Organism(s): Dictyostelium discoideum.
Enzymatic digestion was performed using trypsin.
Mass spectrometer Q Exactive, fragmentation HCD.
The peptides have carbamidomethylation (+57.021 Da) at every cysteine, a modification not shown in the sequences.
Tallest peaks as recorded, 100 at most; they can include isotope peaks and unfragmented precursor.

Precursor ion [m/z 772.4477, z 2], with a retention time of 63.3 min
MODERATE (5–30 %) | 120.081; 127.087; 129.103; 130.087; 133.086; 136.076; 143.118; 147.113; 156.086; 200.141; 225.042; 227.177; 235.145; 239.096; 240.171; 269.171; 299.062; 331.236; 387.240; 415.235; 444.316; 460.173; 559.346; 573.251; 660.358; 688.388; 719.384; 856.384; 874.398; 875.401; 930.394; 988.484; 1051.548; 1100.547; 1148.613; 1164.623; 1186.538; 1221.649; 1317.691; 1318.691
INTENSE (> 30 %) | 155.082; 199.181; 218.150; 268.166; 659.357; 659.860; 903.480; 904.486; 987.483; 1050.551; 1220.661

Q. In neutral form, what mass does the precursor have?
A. 1542.881 Da, which is the difference m/z − 1.00728 multiplied by 2.

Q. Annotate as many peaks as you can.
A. 147.113 y1 +K, 218.150 y2 +A, 331.236 y3 +I, 444.316 y4 +L, 559.346 y5 +D, 688.388 y6 +E, 903.480 y8 +SQ, 1050.551 y9 +F, 1220.661 y11 +GL, 659.357 y12++ +P, 227.177 b2 +LL, 129.103 y1-H2O, 130.087 y1-NH3, 200.141 y2-H2O, 199.181 a2, 127.087 int. PG-CO, 155.082 int. PG, 268.166 int. LPG, 415.235 int. PGLF, 120.081 Imm-F, 156.086 int. PG isotope, 269.171 int. LPG isotope, 659.860 y12++ isotope, 660.358 y12++ 2nd isotope, 904.486 y8 isotope, 1051.548 y9 isotope

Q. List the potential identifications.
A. LLPGLFSQEDLIAK
Probability correct: 99%
Alternative assignments: none close